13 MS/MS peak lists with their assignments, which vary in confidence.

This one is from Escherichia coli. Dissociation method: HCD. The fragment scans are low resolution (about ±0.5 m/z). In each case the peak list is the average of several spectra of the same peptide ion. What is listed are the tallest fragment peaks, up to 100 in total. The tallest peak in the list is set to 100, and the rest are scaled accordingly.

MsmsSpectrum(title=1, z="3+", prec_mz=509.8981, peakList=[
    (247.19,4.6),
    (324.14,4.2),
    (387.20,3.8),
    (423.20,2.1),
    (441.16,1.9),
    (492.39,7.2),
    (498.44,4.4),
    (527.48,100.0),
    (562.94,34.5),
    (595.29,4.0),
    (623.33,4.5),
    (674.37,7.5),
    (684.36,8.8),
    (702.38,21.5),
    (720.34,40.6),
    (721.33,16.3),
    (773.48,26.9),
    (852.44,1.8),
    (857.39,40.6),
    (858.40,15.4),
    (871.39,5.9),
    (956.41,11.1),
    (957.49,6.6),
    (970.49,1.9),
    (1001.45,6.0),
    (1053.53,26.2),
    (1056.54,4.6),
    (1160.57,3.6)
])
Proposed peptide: GQMSAPVHSSFGWH
ID confidence: 0.90
Alternative assignments: nothing close
Bond coverage: 5 of 13 | Protein: Chaperone SurA (surA, P0ABZ6) | Organism: Escherichia coli | Order taken from the database: G1-S4, S9-H14
Assigned peaks: y2-H2O (324.14); b4-NH3 (387.20); y9++ (527.48); y10++ (562.94); y6-H2O (702.38); y6 (720.34); y6 isotope (721.33); y7 (857.39); y7 isotope (858.40); y8 (956.41); y8 isotope (957.49); y9 (1053.53)

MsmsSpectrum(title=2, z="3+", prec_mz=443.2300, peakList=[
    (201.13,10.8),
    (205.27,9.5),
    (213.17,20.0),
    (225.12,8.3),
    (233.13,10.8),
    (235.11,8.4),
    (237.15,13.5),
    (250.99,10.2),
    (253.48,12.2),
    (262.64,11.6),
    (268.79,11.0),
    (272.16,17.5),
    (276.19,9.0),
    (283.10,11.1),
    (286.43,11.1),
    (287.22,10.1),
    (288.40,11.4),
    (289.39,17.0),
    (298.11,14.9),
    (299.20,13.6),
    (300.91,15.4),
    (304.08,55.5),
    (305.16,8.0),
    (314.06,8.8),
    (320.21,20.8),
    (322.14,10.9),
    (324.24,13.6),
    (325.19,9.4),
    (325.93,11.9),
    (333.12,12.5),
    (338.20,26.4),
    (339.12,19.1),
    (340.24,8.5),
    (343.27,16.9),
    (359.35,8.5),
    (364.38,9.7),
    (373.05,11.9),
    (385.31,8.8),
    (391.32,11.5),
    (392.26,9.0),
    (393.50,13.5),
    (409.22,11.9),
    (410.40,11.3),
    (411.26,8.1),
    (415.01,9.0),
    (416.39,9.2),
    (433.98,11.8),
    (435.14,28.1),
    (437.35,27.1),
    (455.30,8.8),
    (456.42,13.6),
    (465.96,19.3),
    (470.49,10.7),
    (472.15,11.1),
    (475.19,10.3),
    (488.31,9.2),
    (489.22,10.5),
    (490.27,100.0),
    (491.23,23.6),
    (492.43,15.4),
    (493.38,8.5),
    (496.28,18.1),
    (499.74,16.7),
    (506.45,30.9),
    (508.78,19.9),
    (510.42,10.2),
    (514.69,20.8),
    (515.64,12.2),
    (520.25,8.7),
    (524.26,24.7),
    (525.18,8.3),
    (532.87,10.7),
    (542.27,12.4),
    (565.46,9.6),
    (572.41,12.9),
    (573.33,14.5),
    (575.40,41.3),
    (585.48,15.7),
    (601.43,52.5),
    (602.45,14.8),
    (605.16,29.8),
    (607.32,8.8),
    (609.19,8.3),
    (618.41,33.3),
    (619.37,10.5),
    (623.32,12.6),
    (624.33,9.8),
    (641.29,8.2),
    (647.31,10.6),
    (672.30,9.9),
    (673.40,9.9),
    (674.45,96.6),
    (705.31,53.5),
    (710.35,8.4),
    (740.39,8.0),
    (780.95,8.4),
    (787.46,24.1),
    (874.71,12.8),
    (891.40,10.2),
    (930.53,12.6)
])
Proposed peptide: ISHVSVSQWER
ID confidence: 0.99
Alternative assignments: nothing close
Bond coverage: 8 of 10 | Protein: HTH-type transcriptional regulator DicA (dicA, P06966) | Organism: Escherichia coli | Order taken from the database: I1-S2, E10-R11
Assigned peaks: b2 (201.13); b5++ (262.64); y2 (304.08); b3-H2O (320.21); b3 (338.20); y3 (490.27); y3 isotope (491.23); b5 (524.26); b5 isotope (525.18); y4 (618.41); y4 isotope (619.37); b6 (623.32); y5 (705.31); b7 (710.35); y7 (891.40)

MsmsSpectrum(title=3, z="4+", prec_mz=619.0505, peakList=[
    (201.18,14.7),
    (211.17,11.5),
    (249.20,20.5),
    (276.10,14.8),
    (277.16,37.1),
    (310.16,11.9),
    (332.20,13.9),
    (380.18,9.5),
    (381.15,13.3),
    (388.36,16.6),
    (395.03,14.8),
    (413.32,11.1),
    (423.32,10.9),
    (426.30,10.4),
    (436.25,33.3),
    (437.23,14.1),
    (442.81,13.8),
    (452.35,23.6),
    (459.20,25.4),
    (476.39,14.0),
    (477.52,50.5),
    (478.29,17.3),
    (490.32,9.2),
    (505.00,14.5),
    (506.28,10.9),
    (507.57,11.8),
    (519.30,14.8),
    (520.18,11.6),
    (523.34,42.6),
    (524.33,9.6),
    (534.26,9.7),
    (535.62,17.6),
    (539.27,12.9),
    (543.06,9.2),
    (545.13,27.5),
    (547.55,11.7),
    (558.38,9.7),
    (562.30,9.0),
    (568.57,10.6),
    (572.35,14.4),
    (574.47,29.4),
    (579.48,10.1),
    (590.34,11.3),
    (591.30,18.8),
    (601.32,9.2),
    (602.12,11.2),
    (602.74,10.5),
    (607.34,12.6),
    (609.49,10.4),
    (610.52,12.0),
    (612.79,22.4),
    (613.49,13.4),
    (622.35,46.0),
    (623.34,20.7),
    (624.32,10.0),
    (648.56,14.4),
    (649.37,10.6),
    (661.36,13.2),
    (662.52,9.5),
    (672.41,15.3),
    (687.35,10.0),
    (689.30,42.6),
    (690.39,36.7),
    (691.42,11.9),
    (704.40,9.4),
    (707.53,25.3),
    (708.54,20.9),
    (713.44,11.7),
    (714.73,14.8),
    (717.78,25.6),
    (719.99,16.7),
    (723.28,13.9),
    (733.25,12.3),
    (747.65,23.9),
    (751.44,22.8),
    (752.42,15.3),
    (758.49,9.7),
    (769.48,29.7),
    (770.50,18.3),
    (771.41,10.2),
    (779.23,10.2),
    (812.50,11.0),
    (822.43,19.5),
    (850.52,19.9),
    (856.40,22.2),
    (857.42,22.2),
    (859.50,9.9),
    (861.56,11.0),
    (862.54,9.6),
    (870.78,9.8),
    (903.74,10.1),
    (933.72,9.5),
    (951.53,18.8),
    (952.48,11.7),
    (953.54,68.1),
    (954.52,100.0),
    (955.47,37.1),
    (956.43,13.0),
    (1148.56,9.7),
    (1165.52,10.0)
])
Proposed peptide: FEVGEGIEKVETDFAAEVAAM(ox)SK
ID confidence: 0.99
Alternative assignments: nothing close
Bond coverage: 10 of 22 | Protein: Elongation factor Ts (tsf, P0A6P1) | Organism: Escherichia coli | Order taken from the database: F1-E2, V3-E5, G6-E8, K9-E11, T12-A15, M21-K23
Assigned peaks: a2 (249.20); b2 (277.16); y3 (381.15); y4 (452.35); y5-NH3 (506.28); y5 (523.34); y5 isotope (524.33); b5 (562.30); b6-H2O (601.32); b11++ (609.49); y6 (622.35); y6 isotope (623.34); y7 (751.44); y8 (822.43); b8 (861.56)

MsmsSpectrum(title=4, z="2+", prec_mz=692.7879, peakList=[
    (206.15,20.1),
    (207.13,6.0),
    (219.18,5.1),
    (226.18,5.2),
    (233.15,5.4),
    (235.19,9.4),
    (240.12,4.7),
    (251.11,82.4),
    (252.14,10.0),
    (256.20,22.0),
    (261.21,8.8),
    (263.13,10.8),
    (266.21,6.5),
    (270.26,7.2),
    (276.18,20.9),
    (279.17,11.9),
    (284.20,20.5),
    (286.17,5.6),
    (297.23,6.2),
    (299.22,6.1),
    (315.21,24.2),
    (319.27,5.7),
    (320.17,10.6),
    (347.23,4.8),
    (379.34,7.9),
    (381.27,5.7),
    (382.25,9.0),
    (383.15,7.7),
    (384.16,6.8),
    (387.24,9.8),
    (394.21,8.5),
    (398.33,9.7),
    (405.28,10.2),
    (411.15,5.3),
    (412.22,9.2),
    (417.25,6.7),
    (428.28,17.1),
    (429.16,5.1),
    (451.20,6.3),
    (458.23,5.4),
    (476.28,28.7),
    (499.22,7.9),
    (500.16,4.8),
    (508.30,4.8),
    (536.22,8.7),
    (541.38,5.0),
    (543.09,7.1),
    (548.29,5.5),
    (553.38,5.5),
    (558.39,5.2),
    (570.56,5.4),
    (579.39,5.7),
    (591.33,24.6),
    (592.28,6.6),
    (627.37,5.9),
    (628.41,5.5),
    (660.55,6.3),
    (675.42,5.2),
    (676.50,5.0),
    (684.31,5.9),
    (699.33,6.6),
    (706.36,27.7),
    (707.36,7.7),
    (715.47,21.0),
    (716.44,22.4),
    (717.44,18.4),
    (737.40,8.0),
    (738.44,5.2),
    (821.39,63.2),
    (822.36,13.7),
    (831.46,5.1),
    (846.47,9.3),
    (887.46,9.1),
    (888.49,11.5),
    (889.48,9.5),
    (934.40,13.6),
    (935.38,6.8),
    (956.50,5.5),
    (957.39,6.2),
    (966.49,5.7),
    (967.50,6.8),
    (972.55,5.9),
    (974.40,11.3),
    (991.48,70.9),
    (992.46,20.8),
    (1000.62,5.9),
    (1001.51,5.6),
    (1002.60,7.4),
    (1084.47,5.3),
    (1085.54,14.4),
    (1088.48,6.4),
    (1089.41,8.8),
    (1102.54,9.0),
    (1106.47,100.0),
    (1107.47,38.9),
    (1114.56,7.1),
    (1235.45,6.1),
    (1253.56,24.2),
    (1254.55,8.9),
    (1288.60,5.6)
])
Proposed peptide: MFDGLDDDAETR
ID confidence: 0.99
Alternative assignments: nothing close
Bond coverage: 10 of 11 | Protein: 5,10-methylenetetrahydrofolate reductase (metF, P0AEZ1) | Organism: Escherichia coli | Order taken from the database: T11-R12
Assigned peaks: a2 (251.11); b2-H2O (261.21); y2 (276.18); b2 (279.17); y3-H2O (387.24); b3 (394.21); y3 (405.28); b4 (451.20); y4-H2O (458.23); y4 (476.28); a5 (536.22); y5 (591.33); y5 isotope (592.28); y11++ (627.37); y6 (706.36); y6 isotope (707.36); y7 (821.39); y7 isotope (822.36); y8 (934.40); y8 isotope (935.38); y9-NH3 (974.40); y9 (991.48); y9 isotope (992.46); y10-H2O (1088.48); y10 (1106.47); y10 isotope (1107.47); y11 (1253.56); y11 isotope (1254.55)

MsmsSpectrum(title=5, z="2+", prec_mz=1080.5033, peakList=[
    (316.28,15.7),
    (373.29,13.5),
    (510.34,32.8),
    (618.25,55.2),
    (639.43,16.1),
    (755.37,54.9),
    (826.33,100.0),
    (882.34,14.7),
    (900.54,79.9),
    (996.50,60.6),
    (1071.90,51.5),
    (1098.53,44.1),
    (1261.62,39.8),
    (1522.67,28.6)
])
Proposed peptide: E(pyro)LVGEENFYTGIAHGEQER
ID confidence: 0.90
Alternative assignments: nothing close
Bond coverage: 7 of 18 | Protein: NADH-quinone oxidoreductase subunit G (nuoG, P33602) | Organism: Escherichia coli | Order taken from the database: E1-E5, N7-F8, Y9-T10, G11-I12, G15-R19
Assigned peaks: b5 (510.34); y5 (618.25); b6 (639.43); y6 (755.37); y7 (826.33); b8-H2O (882.34); b8 (900.54); y9 (996.50); p-H2O++ (1071.90)

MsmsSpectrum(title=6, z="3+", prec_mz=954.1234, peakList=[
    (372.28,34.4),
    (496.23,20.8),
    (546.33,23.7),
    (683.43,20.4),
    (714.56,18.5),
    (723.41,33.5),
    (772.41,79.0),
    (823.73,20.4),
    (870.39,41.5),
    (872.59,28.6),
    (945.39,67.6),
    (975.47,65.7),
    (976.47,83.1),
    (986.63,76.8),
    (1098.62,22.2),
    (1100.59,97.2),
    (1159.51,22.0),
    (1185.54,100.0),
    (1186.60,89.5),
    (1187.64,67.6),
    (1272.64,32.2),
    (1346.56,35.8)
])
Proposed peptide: NPGDEPIFTSTLELDMNDVEASLAGPK
ID confidence: 0.90
Alternative assignments: nothing close
Bond coverage: 10 of 26 | Protein: Aconitate hydratase A (acnA, P25516) | Organism: Escherichia coli | Order taken from the database: N1-I7, S10-T11, E13-L14, D15-M16, D18-V19, E20-L23, A24-K27
Assigned peaks: y4 (372.28); b5-NH3 (496.23); b7 (723.41); y8 (772.41); b8 (870.39); y18++ (945.39); y10 (986.63); y11 (1100.59); b11 (1159.51); b12 (1272.64); y13 (1346.56)

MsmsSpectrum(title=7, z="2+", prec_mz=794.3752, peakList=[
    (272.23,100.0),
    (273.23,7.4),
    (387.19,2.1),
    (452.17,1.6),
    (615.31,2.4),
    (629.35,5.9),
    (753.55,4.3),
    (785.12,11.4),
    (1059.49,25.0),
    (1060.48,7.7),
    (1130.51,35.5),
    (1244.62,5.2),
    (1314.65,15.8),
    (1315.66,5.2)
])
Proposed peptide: C(cam)LAIASEDVGNADPR
ID confidence: 0.90
Alternative assignments: nothing close
Bond coverage: 6 of 14 | Protein: Replication-associated recombination protein A (rarA, P0AAZ4) | Organism: Escherichia coli | Order taken from the database: C1-L2, A3-I4, S6-V9, G10-A12, P14-R15
Assigned peaks: y2 (272.23); y3 (387.19); y6 (629.35); p-H2O++ (785.12); y10 (1059.49); y10 isotope (1060.48); y11 (1130.51); y13 (1314.65); y13 isotope (1315.66)

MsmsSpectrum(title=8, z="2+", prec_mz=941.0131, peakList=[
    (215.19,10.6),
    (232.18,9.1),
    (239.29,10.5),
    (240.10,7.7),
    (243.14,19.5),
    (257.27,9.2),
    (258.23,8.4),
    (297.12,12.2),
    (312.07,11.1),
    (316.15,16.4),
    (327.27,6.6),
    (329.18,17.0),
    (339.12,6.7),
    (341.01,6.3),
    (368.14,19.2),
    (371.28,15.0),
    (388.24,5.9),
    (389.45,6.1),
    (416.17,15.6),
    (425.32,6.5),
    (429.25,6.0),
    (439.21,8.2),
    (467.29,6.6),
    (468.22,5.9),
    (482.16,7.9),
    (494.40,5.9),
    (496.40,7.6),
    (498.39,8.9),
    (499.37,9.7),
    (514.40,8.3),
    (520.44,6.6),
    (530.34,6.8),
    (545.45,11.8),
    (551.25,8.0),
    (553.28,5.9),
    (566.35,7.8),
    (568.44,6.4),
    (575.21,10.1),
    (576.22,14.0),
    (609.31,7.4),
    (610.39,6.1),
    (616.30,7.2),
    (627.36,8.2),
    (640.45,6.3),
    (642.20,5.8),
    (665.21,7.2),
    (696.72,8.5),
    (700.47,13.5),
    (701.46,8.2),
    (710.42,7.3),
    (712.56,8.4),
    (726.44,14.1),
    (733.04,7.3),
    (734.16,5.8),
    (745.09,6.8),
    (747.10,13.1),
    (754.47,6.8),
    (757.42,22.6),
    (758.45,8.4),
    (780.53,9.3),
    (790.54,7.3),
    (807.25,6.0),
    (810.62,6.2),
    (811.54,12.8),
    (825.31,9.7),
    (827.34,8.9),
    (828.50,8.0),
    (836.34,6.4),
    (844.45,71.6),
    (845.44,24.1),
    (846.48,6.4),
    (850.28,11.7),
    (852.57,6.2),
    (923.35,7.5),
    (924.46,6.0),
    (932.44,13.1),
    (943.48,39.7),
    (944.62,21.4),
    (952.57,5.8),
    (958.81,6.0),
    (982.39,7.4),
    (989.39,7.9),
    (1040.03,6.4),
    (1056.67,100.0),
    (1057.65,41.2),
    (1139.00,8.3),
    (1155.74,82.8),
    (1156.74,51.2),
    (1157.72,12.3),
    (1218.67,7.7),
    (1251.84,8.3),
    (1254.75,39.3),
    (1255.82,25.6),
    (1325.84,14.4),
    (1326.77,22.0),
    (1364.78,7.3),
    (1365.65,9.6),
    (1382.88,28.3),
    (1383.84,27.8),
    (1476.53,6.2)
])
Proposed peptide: LEQQGAVVLVSGGVQSPGR
ID confidence: 0.99
Alternative assignments: nothing close
Bond coverage: 14 of 18 | Protein: Uncharacterized HTH-type transcriptional regulator YgbI (ygbI, P52598) | Organism: Escherichia coli | Order taken from the database: L1-E2, G13-Q15, G18-R19
Assigned peaks: a2 or y2-NH3 (215.19); y2 (232.18); b2 (243.14); y3 (329.18); b3 (371.28); y4 (416.17); b4 (499.37); b6-H2O (609.31); b6 (627.36); y7 (700.47); b7 (726.44); y16-H2O++ (747.10); y8 (757.42); y8 isotope (758.45); y9 (844.45); y9 isotope (845.44); y10 (943.48); y10 isotope (944.62); y11 (1056.67); y11 isotope (1057.65); y12 (1155.74); y12 isotope (1156.74); y13 (1254.75); y13 isotope (1255.82); y14 (1325.84); y15-H2O (1364.78); y15 (1382.88); y15 isotope (1383.84)

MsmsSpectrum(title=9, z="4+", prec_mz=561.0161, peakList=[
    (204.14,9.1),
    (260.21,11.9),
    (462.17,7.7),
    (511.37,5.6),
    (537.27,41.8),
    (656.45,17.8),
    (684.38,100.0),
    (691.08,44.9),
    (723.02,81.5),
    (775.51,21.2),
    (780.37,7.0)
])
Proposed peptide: GHEVNFIC(cam)ADDAHGTPIM(ox)LK
ID confidence: 0.90
Alternative assignments: nothing close
Bond coverage: 6 of 19 | Protein: Methionine--tRNA ligase (metG, P00959) | Organism: Escherichia coli | Order taken from the database: G1-N5, C8-H13, G14-I17, L19-K20
Assigned peaks: y3++ (204.14); y2 (260.21); b5 (537.27); b12-H2O++ or a6 (656.45); b6 (684.38); y13++ (723.02); y7 (775.51); b7-NH3 (780.37)

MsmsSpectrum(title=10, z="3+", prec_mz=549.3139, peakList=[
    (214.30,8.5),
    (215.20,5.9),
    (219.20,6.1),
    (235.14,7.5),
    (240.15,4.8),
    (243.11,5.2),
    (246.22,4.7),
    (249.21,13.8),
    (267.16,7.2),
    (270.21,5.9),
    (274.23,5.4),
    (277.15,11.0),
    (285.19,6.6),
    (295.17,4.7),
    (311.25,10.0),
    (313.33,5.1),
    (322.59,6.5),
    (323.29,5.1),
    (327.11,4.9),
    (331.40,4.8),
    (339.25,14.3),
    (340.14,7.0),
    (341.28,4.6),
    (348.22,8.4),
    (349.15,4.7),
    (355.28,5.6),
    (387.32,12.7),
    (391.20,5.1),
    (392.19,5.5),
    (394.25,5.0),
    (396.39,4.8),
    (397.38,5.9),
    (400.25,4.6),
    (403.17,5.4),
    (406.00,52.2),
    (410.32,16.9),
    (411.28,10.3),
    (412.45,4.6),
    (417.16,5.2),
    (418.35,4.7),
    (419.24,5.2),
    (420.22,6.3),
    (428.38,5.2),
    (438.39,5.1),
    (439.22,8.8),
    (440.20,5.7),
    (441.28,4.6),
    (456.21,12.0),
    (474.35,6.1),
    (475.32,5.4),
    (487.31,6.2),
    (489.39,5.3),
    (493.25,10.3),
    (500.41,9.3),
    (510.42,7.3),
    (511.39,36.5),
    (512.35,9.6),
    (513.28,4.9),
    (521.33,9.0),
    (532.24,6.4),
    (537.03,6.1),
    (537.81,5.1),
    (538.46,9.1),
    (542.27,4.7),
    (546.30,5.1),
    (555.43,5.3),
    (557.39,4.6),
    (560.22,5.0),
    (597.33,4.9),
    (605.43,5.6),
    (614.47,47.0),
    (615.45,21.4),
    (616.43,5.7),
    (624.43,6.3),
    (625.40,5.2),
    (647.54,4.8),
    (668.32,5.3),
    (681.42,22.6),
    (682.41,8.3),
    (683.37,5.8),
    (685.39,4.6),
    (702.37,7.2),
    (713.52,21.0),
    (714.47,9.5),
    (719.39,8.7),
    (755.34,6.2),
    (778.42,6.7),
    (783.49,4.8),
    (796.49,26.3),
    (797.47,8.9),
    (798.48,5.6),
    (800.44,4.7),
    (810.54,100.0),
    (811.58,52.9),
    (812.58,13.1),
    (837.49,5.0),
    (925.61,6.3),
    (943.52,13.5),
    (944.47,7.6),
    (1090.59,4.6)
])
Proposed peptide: LYAASSSGVPVNLLVR
ID confidence: 0.99
Alternative assignments: nothing close
Bond coverage: 9 of 15 | Protein: Polyphosphate kinase (ppk, P0A7B1) | Organism: Escherichia coli | Order taken from the database: L1-Y2, S5-V9, V15-R16
Assigned peaks: a2 (249.21); y2 (274.23); b2 (277.15); b3 (348.22); y3 (387.32); y7++ (406.00); b4 (419.24); y4 (500.41); y5 (614.47); y5 isotope (615.45); y14++ (685.39); y6 (713.52); y6 isotope (714.47); b8-H2O (719.39); y7 (810.54); y7 isotope (811.58)

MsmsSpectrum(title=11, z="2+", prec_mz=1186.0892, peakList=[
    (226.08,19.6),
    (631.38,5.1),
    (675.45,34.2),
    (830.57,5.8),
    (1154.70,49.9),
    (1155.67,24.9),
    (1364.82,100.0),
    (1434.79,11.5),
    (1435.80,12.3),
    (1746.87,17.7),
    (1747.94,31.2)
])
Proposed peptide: MDASGYPQSAPLPANNVLQIER
ID confidence: 0.60
Alternative assignments: nothing close
Assigned peaks: y13 (1434.79); y13 isotope (1435.80); y16 (1746.87)

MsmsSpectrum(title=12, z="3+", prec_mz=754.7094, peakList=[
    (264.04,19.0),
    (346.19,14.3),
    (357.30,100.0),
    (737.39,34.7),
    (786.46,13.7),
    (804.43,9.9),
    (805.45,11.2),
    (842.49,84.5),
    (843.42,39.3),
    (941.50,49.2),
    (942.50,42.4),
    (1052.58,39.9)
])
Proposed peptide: DFEAQLASTETQVGN(deam)ELAPLK
ID confidence: 0.60
Alternative assignments: nothing close
Assigned peaks: y3 (357.30); y8 (842.49); y8 isotope (843.42); y9 (941.50)

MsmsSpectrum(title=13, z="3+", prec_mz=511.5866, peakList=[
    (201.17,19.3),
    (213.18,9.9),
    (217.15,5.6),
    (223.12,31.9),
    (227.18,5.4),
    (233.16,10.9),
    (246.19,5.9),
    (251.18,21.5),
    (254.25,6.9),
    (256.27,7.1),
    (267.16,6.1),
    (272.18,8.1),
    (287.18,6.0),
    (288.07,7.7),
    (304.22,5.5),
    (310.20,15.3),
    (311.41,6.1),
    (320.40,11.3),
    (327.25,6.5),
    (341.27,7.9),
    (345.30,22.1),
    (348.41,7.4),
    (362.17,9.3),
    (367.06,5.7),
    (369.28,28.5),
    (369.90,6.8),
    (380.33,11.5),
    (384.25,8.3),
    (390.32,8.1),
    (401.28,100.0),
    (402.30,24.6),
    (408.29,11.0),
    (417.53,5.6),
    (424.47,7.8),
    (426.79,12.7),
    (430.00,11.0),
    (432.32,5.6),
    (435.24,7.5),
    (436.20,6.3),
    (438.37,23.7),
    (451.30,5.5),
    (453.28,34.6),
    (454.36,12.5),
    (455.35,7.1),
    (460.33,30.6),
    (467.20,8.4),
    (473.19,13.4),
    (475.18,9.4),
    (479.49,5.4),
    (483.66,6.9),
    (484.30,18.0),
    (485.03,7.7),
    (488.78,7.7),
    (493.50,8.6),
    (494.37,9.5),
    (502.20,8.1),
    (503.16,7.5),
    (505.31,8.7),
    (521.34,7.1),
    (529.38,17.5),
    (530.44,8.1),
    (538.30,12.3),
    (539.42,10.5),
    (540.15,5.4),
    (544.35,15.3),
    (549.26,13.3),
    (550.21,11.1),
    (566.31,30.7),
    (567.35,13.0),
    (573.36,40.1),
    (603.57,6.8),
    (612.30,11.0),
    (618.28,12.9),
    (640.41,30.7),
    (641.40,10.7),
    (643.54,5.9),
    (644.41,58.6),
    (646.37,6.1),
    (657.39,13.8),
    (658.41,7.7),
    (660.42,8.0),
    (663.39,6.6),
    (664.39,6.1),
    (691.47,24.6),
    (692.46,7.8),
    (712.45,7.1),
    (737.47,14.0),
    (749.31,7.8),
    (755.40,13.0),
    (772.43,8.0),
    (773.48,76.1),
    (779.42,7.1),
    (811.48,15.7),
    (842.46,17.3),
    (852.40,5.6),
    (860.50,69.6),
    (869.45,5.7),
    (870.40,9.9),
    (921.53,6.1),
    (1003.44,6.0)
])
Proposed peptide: RDPN(deam)QTEFAQAVR
ID confidence: 0.98
Alternative assignments: nothing close
Bond coverage: 7 of 12 | Protein: NADP-specific glutamate dehydrogenase (gdhA, P00370) | Organism: Escherichia coli | Order taken from the database: R1-D2, T6-E7, A9-Q10, A11-R13
Assigned peaks: b2-H2O (254.25); y2-H2O (256.27); b2 (272.18); y3-H2O (327.25); a3 (341.27); y3 (345.30); b3 (369.28); b4 (484.30); y5 (544.35); b5 (612.30); y6 (691.47); y6 isotope (692.46); b7 (842.46); y8 (921.53)